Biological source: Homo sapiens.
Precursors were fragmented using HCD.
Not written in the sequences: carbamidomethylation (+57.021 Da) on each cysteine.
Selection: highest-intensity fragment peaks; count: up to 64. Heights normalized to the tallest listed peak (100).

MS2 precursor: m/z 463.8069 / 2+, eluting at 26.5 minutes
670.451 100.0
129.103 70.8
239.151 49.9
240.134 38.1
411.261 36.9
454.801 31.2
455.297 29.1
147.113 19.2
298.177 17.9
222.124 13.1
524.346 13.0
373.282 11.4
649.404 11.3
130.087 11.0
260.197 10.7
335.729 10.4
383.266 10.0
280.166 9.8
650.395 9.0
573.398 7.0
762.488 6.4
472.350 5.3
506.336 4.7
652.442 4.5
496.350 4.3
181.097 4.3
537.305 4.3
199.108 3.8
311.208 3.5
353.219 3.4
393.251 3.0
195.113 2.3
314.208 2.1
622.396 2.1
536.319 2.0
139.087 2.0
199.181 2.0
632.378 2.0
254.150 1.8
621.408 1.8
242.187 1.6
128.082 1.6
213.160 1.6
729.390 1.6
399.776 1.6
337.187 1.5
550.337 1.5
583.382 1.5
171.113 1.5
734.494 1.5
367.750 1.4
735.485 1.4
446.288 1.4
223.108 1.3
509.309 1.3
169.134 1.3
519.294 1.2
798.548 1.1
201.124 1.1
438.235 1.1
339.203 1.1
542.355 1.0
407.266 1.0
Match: QKPTVLIK
Estimated confidence: 99%
PTMs: none
Elemental formula: C43H79N11O11
Cleavages seen: 7 of 7
Protein match: Cytoplasmic dynein 2 intermediate chain 2 (DYNC2I2, Q96EX3)
Order taken from the database: none
Annotated peaks: 670.451 = y6+ | 129.103 = y1-H2O+ | 239.151 = b2-H2O+ | 240.134 = b2-NH3+ | 411.261 = int(PTVL) | 454.801 = precursor-H2O++ | 455.297 = precursor-NH3++ | 147.113 = y1+ | 298.177 = int(PTV) | 524.346 = int(PTVLI) | 373.282 = y3+ | 649.404 = b6-H2O+ | 130.087 = y1-NH3+ | 260.197 = y2+ | 335.729 = y6++ | 280.166 = int(PTV-H2O) | 650.395 = b6-NH3+ | 573.398 = y5+ | 762.488 = b7-H2O+ | 472.350 = y4+ | 652.442 = y6-H2O+ | 181.097 = int(PT-H2O) | 537.305 = b5-NH3+ | 199.108 = int(PT) | 314.208 = int(TVL) | 536.319 = b5-H2O+ | 242.187 = y2-H2O+ | 213.160 = int(VL) | 399.776 = y7++ | 337.187 = b3-NH3+ | 171.113 = int(PT-CO) | 798.548 = y7+ | 201.124 = int(TV) | 438.235 = b4-NH3+